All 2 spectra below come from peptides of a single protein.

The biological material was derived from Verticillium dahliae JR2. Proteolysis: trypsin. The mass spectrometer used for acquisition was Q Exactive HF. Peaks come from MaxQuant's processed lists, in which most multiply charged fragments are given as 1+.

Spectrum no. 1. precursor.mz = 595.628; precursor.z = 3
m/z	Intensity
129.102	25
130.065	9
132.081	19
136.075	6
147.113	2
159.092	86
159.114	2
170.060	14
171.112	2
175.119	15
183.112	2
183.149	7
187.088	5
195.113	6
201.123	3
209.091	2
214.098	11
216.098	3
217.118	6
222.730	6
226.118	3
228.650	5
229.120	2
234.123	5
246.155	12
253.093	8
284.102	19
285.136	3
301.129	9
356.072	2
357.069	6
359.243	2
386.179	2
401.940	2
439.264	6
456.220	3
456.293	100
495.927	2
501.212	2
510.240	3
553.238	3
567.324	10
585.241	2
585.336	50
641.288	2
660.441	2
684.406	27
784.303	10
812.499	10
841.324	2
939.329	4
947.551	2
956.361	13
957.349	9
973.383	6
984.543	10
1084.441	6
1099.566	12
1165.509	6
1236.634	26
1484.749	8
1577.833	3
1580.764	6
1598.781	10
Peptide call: WNTFHDGDKVEPIAR 99%
Ions assigned: {"175.12": "y1 +R", "246.16": "y2 +A", "359.24": "y3 +I", "456.29": "y4 +P", "228.65": "y4(2+)", "585.34": "y5 +E", "684.41": "y6 +V", "812.50": "y7 +K", "984.54": "y9 +GD", "1099.57": "y10 +D", "1236.63": "y11 +H", "1484.75": "y13 +TF", "1598.78": "y14 +N", "301.13": "b2 +WN", "973.38": "b8", "439.26": "y4-NH3", "567.32": "y5-H2O", "1580.76": "y14-H2O", "284.10": "b2-NH3", "784.30": "b6-NH3", "841.32": "b7-NH3", "956.36": "b8-NH3", "1084.44": "b9-NH3", "201.12": "internal VE-CO", "216.10": "internal NT", "229.12": "internal VE", "253.09": "internal HD", "285.14": "internal FH", "386.18": "internal TFH", "501.21": "internal TFHD", "159.09": "W immonium"}

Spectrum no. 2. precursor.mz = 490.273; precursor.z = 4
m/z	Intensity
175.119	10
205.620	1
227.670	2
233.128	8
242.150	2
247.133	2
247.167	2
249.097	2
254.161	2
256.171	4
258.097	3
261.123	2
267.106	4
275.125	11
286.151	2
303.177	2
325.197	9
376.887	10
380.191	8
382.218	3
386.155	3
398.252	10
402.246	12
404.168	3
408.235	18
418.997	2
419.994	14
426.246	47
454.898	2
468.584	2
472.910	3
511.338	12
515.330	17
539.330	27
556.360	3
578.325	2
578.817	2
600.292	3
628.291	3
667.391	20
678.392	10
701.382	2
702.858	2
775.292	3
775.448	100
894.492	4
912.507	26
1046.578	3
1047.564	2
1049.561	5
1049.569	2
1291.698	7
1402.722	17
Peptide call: RPATLQIEHHPYLVQR 99%
Ions assigned: {"175.12": "y1 +R", "303.18": "y2 +Q", "402.25": "y3 +V", "515.33": "y4 +L", "678.39": "y5 +Y", "775.45": "y6 +P", "912.51": "y7 +H", "1049.56": "y8 +H", "1291.70": "y10 +IE", "254.16": "b2 +RP", "325.20": "b3 +A", "426.25": "b4 +T", "539.33": "b5 +L", "667.39": "b6 +Q", "1046.58": "b9 +IEH", "286.15": "y2-NH3", "1402.72": "y11-NH3", "701.38": "y11-H2O(2+)", "408.24": "b4-H2O", "398.25": "a4", "511.34": "a5", "233.13": "internal PY-CO", "242.15": "internal LQ", "261.12": "internal PY", "275.13": "internal HH", "380.19": "internal IEH", "386.16": "internal EHH-H2O", "404.17": "internal EHH"}

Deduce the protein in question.
NADP-dependent oxidoreductase domain-containing protein (BJF96_g1088, A0A2J8CTC6).

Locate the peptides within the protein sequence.
WNTFHDGDKVEPIAR (82-96), RPATLQIEHHPYLVQR (185-200).

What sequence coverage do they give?
31 of 324 residues; coverage 10%.